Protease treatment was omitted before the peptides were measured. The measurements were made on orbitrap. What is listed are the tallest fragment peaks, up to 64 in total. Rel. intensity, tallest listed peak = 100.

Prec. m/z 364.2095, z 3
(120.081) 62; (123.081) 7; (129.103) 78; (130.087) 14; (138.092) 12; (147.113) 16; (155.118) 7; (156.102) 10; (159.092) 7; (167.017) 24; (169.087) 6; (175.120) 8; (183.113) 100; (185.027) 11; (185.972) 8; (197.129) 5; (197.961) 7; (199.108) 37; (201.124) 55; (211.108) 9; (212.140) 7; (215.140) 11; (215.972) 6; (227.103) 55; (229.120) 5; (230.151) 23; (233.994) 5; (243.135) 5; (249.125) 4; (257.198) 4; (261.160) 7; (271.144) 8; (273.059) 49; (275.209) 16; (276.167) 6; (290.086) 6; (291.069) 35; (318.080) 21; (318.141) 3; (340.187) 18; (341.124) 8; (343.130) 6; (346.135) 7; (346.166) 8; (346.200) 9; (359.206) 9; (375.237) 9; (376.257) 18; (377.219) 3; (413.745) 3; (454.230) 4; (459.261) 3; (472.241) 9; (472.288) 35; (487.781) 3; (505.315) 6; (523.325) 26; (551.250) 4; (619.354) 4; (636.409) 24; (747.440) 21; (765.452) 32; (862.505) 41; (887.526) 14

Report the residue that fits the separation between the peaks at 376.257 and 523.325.
gap=147.068; residue=phenylalanine (F); residue mass=147.068

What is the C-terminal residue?
K, lysine.

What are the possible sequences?
EVPEIFTKK
Confidence: high

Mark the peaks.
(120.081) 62 imm(F); (123.081) 7 unassigned; (129.103) 78 y1-H2O; (130.087) 14 y1-NH3; (138.092) 12 unassigned; (147.113) 16 y1; (155.118) 7 unassigned; (156.102) 10 unassigned; (159.092) 7 unassigned; (167.017) 24 unassigned; (169.087) 6 unassigned; (175.120) 8 unassigned; (183.113) 100 unassigned; (185.027) 11 unassigned; (185.972) 8 unassigned; (197.129) 5 unassigned; (197.961) 7 unassigned; (199.108) 37 unassigned; (201.124) 55 a2; (211.108) 9 b2-H2O; (212.140) 7 unassigned; (215.140) 11 unassigned; (215.972) 6 unassigned; (227.103) 55 unassigned; (229.120) 5 b2; (230.151) 23 unassigned; (233.994) 5 unassigned; (243.135) 5 unassigned; (249.125) 4 unassigned; (257.198) 4 y2-H2O; (261.160) 7 unassigned; (271.144) 8 unassigned; (273.059) 49 unassigned; (275.209) 16 y2; (276.167) 6 unassigned; (290.086) 6 unassigned; (291.069) 35 unassigned; (318.080) 21 unassigned; (318.141) 3 unassigned; (340.187) 18 internal PEI; (341.124) 8 unassigned; (343.130) 6 unassigned; (346.135) 7 unassigned; (346.166) 8 unassigned; (346.200) 9 unassigned; (359.206) 9 internal FTK-H2O; (375.237) 9 unassigned; (376.257) 18 y3; (377.219) 3 internal FTK; (413.745) 3 unassigned; (454.230) 4 unassigned; (459.261) 3 unassigned; (472.241) 9 unassigned; (472.288) 35 y8-H2O^2; (487.781) 3 unassigned; (505.315) 6 y4-H2O; (523.325) 26 y4; (551.250) 4 unassigned; (619.354) 4 unassigned; (636.409) 24 y5; (747.440) 21 y6-H2O; (765.452) 32 y6; (862.505) 41 y7; (887.526) 14 unassigned

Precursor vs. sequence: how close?
Calc. m/z 364.2096, error -0.3 ppm.

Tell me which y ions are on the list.
y1, y2, y3, y4, y5, y6 and y7.